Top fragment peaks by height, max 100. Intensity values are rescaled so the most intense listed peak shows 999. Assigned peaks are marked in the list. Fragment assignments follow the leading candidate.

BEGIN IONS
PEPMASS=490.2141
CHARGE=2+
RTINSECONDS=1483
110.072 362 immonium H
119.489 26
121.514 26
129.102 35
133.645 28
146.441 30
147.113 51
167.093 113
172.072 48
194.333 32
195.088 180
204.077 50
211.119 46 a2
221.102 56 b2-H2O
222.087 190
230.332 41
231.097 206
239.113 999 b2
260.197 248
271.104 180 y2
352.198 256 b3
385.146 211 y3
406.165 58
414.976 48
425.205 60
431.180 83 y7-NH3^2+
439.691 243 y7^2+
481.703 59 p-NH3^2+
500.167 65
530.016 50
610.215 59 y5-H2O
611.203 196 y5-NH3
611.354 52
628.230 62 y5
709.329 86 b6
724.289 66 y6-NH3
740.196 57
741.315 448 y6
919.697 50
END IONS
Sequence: THIQDNHD - secure, 99%
Mods: none
Molecular formula: C39H58N14O16
Calculated mass: 978.4155 Da
Precursor error: -1.9 ppm
Bonds covered: 5 of 7
Protein: Filamin-A (FLNA, P21333)
Species: Homo sapiens
Residues whose order the peaks leave open: Q4-D5, H7-D8

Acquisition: Sampled organism(s): Homo sapiens. Fragmentation was done with HCD.